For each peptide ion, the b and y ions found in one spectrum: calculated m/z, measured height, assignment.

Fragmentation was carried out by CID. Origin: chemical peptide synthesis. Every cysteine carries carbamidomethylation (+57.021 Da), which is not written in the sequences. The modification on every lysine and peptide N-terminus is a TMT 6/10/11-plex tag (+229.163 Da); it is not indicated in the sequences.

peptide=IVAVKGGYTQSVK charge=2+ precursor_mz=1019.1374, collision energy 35
1) 1068.589/100 [y8]
2) 376.276/77 [y1]
3) 969.686/74 [b5]
4) 848.014/62 [y12 2+]
5) 1425.847/55 [y9]
6) 475.344/40 [y2]
7) 762.961/38 [y10 2+]
8) 798.480/38 [y11 2+]
9) 513.360/37 [b3]
10) 954.546/30 [y6]
11) 1595.952/30 [y11]
12) 1661.999/28 [b12]
13) 791.482/27 [y5]
14) 442.323/26 [b2]
15) 612.428/23 [b4]
16) 1246.792/23 [b8]
17) 1695.021/23 [y12]
18) 781.969/22 [b11 2+]
19) 562.376/21 [y3]
20) 1524.915/20 [y10]
21) 343.254/19 [b1]
22) 1475.899/16 [b10]
23) 831.503/15 [b12 2+]
24) 713.427/14 [y9 2+]
25) 690.435/13 [y4]
26) 738.453/11 [b10 2+]
27) 1083.729/11 [b7]
28) 1562.931/10 [b11]
29) 1347.840/9 [b9]
30) 513.857/6 [b6 2+]
31) 1026.708/6 [b6]
32) 674.424/5 [b9 2+]
33) 1011.567/5 [y7]
34) 623.900/4 [b8 2+]
35) 542.368/3 [b7 2+]

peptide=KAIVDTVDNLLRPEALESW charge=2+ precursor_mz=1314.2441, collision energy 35
1) 985.645/100 [b5]
2) 1327.700/75 [y11]
3) 1642.844/67 [y14]
4) 1168.683/40 [b17 2+]
5) 1300.788/29 [b8]
6) 587.428/25 [b1]
7) 1012.101/25 [b14 2+]
8) 771.549/20 [b3]
9) 1212.199/19 [b18 2+]
10) 658.465/18 [b2]
11) 870.618/16 [b4]
12) 899.054/13 [b12 2+]
13) 987.489/12 [y8]
14) 1757.870/11 [y15]
15) 1856.939/10 [y16]
16) 1104.162/9 [b16 2+]
17) 1047.620/7 [b15 2+]
18) 1213.658/7 [y10]
19) 1442.727/7 [y12]
20) 1640.999/7 [b11]
21) 831.388/6 [y7]
22) 1086.692/6 [b6]
23) 1100.573/6 [y9]
24) 1185.761/6 [b7]
25) 1414.831/6 [b9]
26) 1797.100/6 [b12]
27) 1527.915/5 [b10]
28) 707.919/4 [b9 2+]
29) 928.973/4 [y16 2+]
30) 1541.796/4 [y13]
31) 1970.023/4 [y17]
32) 764.461/3 [b10 2+]
33) 821.003/2 [b11 2+]
34) 879.439/2 [y15 2+]
35) 947.580/2 [b13 2+]
36) 1021.034/1 [y18 2+]

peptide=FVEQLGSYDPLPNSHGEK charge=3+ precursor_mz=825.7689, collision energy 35
1) 605.350/100 [b3]
2) 1268.636/44 [b9]
3) 997.526/23 [y7]
4) 377.239/14 [b1]
5) 1478.773/11 [b11]
6) 733.408/9 [b4]
7) 786.431/9 [y5]
8) 846.492/9 [b5]
9) 1050.515/6 [b17 2+]
10) 903.514/5 [b6]
11) 957.483/5 [b15 2+]
12) 661.849/4 [y10 2+]
13) 815.407/4 [y13 2+]
14) 900.474/4 [y6]
15) 990.546/4 [b7]
16) 1153.609/4 [b8]
17) 1207.663/4 [y9]
18) 935.978/3 [y15 2+]
19) 1000.500/3 [y16 2+]
20) 476.307/2 [b2]
21) 871.949/2 [y14 2+]
22) 1110.610/2 [y8]
23) 505.318/1 [y2]
24) 555.809/1 [y8 2+]
25) 985.994/1 [b16 2+]
26) 1322.690/1 [y10]

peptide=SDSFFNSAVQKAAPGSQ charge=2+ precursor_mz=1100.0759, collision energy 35
1) 906.488/100 [b13 2+]
2) 870.970/43 [b12 2+]
3) 835.451/22 [b11 2+]
4) 1027.041/16 [b16 2+]
5) 432.229/9 [b2]
6) 1811.969/9 [b13]
7) 1015.573/8 [y8]
8) 1185.679/8 [y10]
9) 1184.578/7 [b9]
10) 388.183/6 [y4]
11) 887.515/6 [y7]
12) 927.441/5 [b6]
13) 983.525/5 [b15 2+]
14) 1014.473/5 [b7]
15) 813.398/4 [b5]
16) 1085.510/4 [b8]
17) 1312.637/4 [b10]
18) 666.330/3 [b4]
19) 955.015/3 [b14 2+]
20) 1272.711/3 [y11]
21) 1386.754/3 [y12]
22) 1740.932/3 [b12]
23) 1767.923/3 [y15]
24) 459.220/2 [y5]
25) 1114.642/2 [y9]
26) 1533.822/2 [y13]
27) 1669.895/2 [b11]
28) 519.261/1 [b3]
29) 884.465/1 [y15 2+]

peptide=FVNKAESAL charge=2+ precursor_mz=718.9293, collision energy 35
1) 574.347/100 [b6 2+]
2) 617.863/68 [b7 2+]
3) 653.382/55 [b8 2+]
4) 509.826/20 [b5 2+]
5) 474.308/15 [b4 2+]
6) 1060.620/15 [y8]
7) 377.239/14 [b1]
8) 961.552/13 [y7]
9) 476.307/8 [b2]
10) 847.509/6 [y6]
11) 590.350/4 [b3]
12) 947.608/2 [b4]
13) 1018.645/2 [b5]
14) 1147.688/2 [b6]